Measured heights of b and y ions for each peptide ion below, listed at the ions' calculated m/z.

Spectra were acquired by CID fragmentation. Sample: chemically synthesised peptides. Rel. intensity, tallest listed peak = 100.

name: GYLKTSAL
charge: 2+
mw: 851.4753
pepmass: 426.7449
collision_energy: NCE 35
peaks:
  132.102: 8  # y1
  203.139: 4  # y2
  221.092: 37  # b2
  290.171: 2  # y3
  316.703: 3  # y6(2+)
  334.176: 24  # b3
  361.198: 5  # b7(2+)
  391.219: 8  # y4
  398.234: 3  # y7(2+)
  462.271: 4  # b4
  519.314: 50  # y5
  563.319: 2  # b5
  632.398: 100  # y6
  650.351: 5  # b6
  721.388: 42  # b7

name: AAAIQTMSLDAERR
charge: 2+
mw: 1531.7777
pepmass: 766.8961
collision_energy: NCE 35
peaks:
  327.203: 7  # b4
  331.220: 25  # y2
  455.261: 5  # b5
  460.263: 3  # y3
  489.245: 5  # y8(2+)
  531.300: 100  # y4
  539.769: 11  # y9(2+)
  556.309: 10  # b6
  603.798: 10  # y10(2+)
  646.327: 10  # y5
  660.340: 12  # y11(2+)
  679.840: 2  # b13(2+)
  687.349: 9  # b7
  695.859: 18  # y12(2+)
  731.378: 9  # y13(2+)
  759.411: 4  # y6
  774.381: 3  # b8
  846.443: 6  # y7
  887.466: 6  # b9
  977.483: 5  # y8
  1002.492: 21  # b10
  1073.530: 2  # b11
  1078.531: 6  # y9
  1202.572: 5  # b12
  1206.590: 4  # y10
  1358.673: 21  # b13

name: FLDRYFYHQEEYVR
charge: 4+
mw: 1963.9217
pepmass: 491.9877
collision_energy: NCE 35
peaks:
  261.160: 3  # b2
  412.201: 1  # y6(2+)
  437.251: 2  # y3
  467.219: 1  # b10(3+)
  510.233: 1  # b11(3+)
  530.588: 3  # y11(3+)
  562.262: 4  # y8(2+)
  566.293: 1  # y4
  568.930: 100  # y12(3+)
  571.775: 3  # b8(2+)
  606.625: 44  # y13(3+)
  635.796: 2  # y9(2+)
  695.336: 1  # y5
  764.846: 1  # b11(2+)

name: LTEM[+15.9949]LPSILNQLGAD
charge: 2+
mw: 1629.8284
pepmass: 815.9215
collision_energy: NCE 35
peaks:
  262.103: 3  # y3
  344.182: 1  # b3
  375.187: 8  # y4
  491.217: 10  # b4
  503.246: 5  # y5
  604.301: 50  # b5
  617.289: 42  # y6
  701.354: 5  # b6
  730.373: 73  # y7
  788.386: 37  # b7
  843.457: 9  # y8
  901.470: 58  # b8
  930.489: 4  # y9
  1014.554: 46  # b9
  1027.542: 100  # y10
  1128.597: 7  # b10
  1140.626: 11  # y11
  1256.656: 11  # b11
  1287.661: 3  # y12
  1369.740: 14  # b12
  1426.761: 2  # b13

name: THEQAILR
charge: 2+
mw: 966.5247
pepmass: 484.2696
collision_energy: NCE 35
peaks:
  175.119: 4  # y1
  239.114: 48  # b2
  288.203: 6  # y2
  368.156: 17  # b3
  401.287: 6  # y3
  433.746: 53  # y7(2+)
  472.324: 11  # y4
  496.215: 2  # b4
  567.252: 3  # b5
  600.383: 31  # y5
  680.336: 4  # b6
  729.425: 100  # y6
  793.420: 4  # b7

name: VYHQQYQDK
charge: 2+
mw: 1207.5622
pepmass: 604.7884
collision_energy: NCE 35
peaks:
  262.140: 4  # y2
  263.139: 4  # b2
  390.198: 4  # y3
  400.198: 18  # b3
  473.723: 100  # y7(2+)
  474.222: 29  # b7(2+)
  528.257: 12  # b4
  531.736: 3  # b8(2+)
  553.262: 12  # y4
  555.254: 26  # y8(2+)
  656.315: 10  # b5
  681.320: 13  # y5
  809.379: 31  # y6
  819.378: 11  # b6
  946.438: 19  # y7
  947.437: 14  # b7
  1062.464: 8  # b8

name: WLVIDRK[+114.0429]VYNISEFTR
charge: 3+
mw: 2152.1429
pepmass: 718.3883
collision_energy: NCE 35
peaks:
  300.171: 14  # b2
  399.239: 8  # b3
  423.235: 4  # y3
  512.323: 2  # b4
  513.298: 3  # b7(2+)
  515.254: 2  # y8(2+)
  552.278: 6  # y4
  562.832: 10  # b8(2+)
  627.350: 3  # b5
  639.310: 34  # y5
  644.364: 13  # b9(2+)
  685.857: 4  # y10(2+)
  701.385: 13  # b10(2+)
  752.394: 10  # y6
  757.928: 16  # b11(2+)
  763.907: 5  # y11(2+)
  801.444: 4  # b12(2+)
  821.421: 16  # y12(2+)
  866.437: 18  # y7
  877.963: 29  # y13(2+)
  927.497: 100  # y14(2+)
  939.499: 2  # b14(2+)
  984.039: 9  # y15(2+)
  990.023: 3  # b15(2+)
  1025.589: 1  # b7
  1029.500: 19  # y8
  1124.657: 3  # b8
  1128.568: 1  # y9

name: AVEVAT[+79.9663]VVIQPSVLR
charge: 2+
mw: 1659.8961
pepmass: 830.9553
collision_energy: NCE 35
peaks:
  288.203: 3  # y2
  399.224: 1  # b4
  470.261: 2  # b5
  474.303: 2  # y4
  505.821: 2  # y9(2+)
  571.356: 100  # y5
  596.328: 3  # y10(2+)
  651.275: 2  # b6
  681.381: 3  # y12(2+)
  699.415: 21  # y6
  745.903: 5  # y13(2+)
  750.343: 9  # b7
  795.437: 5  # y14(2+)
  812.499: 36  # y7
  849.412: 12  # b8
  911.567: 20  # y8
  962.496: 13  # b9
  1010.636: 1  # y9
  1090.554: 33  # b10
  1187.607: 2  # b11
  1191.650: 2  # y10
  1361.755: 1  # y12
  1373.708: 2  # b13
  1486.792: 1  # b14

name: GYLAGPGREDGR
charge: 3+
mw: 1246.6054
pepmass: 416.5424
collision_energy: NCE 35
peaks:
  221.092: 14  # b2
  232.140: 6  # y2
  334.176: 19  # b3
  393.696: 8  # y7(2+)
  405.213: 17  # b4
  422.207: 26  # y8(2+)
  457.726: 92  # y9(2+)
  462.235: 3  # b5
  514.268: 100  # y10(2+)

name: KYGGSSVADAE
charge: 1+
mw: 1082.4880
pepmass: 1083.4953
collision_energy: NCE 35
peaks:
  406.208: 1  # b4
  493.241: 2  # b5
  580.273: 2  # b6
  679.341: 16  # b7
  735.316: 1  # y8
  750.378: 20  # b8
  792.337: 5  # y9
  865.405: 100  # b9
  936.442: 30  # b10
  955.400: 15  # y10

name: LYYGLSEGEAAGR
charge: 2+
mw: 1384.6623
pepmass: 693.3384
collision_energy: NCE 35
peaks:
  232.140: 9  # y2
  277.155: 17  # b2
  303.178: 10  # y3
  374.215: 19  # y4
  440.218: 10  # b3
  445.222: 2  # y9(2+)
  497.239: 11  # b4
  503.257: 9  # y5
  555.265: 81  # y11(2+)
  560.279: 55  # y6
  610.324: 40  # b5
  636.796: 10  # y12(2+)
  689.321: 4  # y7
  776.353: 100  # y8
  826.398: 18  # b7
  883.420: 5  # b8
  889.437: 16  # y9
  946.459: 51  # y10
  1012.462: 13  # b9
  1083.499: 10  # b10
  1109.522: 53  # y11
  1154.536: 18  # b11
  1211.558: 3  # b12

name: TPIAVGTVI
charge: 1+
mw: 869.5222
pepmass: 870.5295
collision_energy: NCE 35
peaks:
  383.229: 8  # b4
  482.297: 26  # b5
  488.308: 6  # y5
  539.319: 10  # b6
  559.345: 8  # y6
  640.366: 24  # b7
  672.429: 2  # y7
  739.435: 100  # b8

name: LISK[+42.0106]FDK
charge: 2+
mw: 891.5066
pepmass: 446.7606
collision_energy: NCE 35
peaks:
  227.175: 20  # b2
  262.140: 1  # y2
  314.207: 1  # b3
  333.676: 1  # y5(2+)
  409.208: 2  # y3
  579.314: 2  # y4
  666.346: 100  # y5
  746.408: 2  # b6
  779.430: 3  # y6